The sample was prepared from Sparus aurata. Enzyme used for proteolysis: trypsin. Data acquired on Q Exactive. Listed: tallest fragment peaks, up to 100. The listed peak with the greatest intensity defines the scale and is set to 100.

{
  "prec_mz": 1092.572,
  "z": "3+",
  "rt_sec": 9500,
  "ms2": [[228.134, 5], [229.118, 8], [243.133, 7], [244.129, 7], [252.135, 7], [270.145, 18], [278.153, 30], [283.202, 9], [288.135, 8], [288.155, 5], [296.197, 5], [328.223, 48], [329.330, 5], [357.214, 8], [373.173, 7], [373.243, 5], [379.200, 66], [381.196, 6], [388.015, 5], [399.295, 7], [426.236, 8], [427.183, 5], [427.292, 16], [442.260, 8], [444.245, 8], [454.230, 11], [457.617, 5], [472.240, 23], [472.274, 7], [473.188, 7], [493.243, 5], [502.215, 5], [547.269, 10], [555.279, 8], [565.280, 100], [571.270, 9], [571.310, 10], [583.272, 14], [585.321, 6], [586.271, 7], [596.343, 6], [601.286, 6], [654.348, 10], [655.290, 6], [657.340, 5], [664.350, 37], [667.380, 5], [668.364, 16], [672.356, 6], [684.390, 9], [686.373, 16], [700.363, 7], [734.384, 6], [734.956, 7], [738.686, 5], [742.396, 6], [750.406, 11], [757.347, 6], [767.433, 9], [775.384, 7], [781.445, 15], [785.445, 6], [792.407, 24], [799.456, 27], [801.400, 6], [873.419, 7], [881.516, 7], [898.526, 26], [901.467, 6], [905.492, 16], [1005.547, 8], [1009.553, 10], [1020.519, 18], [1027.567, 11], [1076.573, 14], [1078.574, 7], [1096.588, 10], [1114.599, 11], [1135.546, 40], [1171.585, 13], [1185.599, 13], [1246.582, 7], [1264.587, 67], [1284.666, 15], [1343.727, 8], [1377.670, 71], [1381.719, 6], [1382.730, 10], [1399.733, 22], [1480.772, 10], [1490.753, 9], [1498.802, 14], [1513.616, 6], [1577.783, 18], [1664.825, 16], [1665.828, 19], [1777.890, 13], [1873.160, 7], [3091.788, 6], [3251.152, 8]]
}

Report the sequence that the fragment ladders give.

The precursor, m/z 1092.572 with charge state 3+, has neutral mass 3274.694 Da.

y series | from C-terminus | start H2O + H+ (19.018):
y2 278.153: +259.135 = a gap that may be K + M (this step gives no order)
y3 379.200: +101.047 = T
y4 565.280: +186.080 = W
y5 664.350: +99.070 = V
y6 792.407: +128.057 = Q
y7 905.492: +113.085 = L/I
y8 1020.519: +115.027 = D
y9 1135.546: +115.027 = D
y10 1264.587: +129.041 = E
y11 1377.670: +113.083 = L/I
y12 1490.753: +113.083 = L/I
y13 1577.783: +87.030 = S
y14 1664.825: +87.042 = S
y15 1777.890: +113.065 = L/I
Between the last y ion and the whole peptide (MH+): 1497.81 = an open gap

Beginning at a proton (1.007), read the b ions from the N-terminus:
b? 328.223: +327.216 = an open gap
b? 427.292: +99.069 = V
b? 686.373: +259.081 = a gap that may be C(+57.02) + V, or M + Q (this step gives no order)
b? 799.456: +113.083 = L/I
b? 898.526: +99.070 = V
b? 1027.567: +129.041 = E
b? 1114.599: +87.032 = S
b? 1399.733: +285.134 = a gap that may be E + R, or V + W (this step gives no order)
b? 1498.802: +99.069 = V

The steps fix [gap 327.216]V[gap 259.081]LVES[gap 285.134]VLSSLLEDDLQVWT[gap 259.135], where a mass stands for residues that they leave open. Any L could be I.

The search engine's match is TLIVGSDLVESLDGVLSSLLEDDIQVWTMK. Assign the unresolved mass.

The gap of 327.216 is TLI, calculated 327.216.
The gap of 259.081 is GSD, calculated 259.080.
The gap of 285.134 is LDG, calculated 285.132.
The gap of 259.135 is MK, calculated 259.135.
Peptide mass: 3274.689 Da (calculated).

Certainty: high
Assignments: int. QV at 228.134, int. DL at 229.118, int. LE at 243.133, int. VGS at 244.129, int. LSS-H2O at 270.145, y2 at 278.153, int. WT at 288.135, int. LSS at 288.155, b3 at 328.223, int. IVGS at 357.214, int. GSDL at 373.173, y3 at 379.200, a4 at 399.295, b4 at 427.292, y7-H2O 2+ at 444.245, int. LEDD at 473.188, y4-H2O at 547.269, y4 at 565.280, y5 at 664.350, b7-H2O at 668.364, b7 at 686.373, y6-NH3 at 775.384, b8-H2O at 781.445, y6 at 792.407, b8 at 799.456, b9 at 898.526, y7 at 905.492, b10-H2O at 1009.553, y8 at 1020.519, b10 at 1027.567, b11-H2O at 1096.588, b11 at 1114.599, y9 at 1135.546, y10-H2O at 1246.582, y10 at 1264.587, y11 at 1377.670, b14-H2O at 1381.719, b14-H2O M+1 at 1382.730, b14 at 1399.733, y12 at 1490.753, b15 at 1498.802, y13 at 1577.783, y14 at 1664.825, y14 M+1 at 1665.828, y15 at 1777.890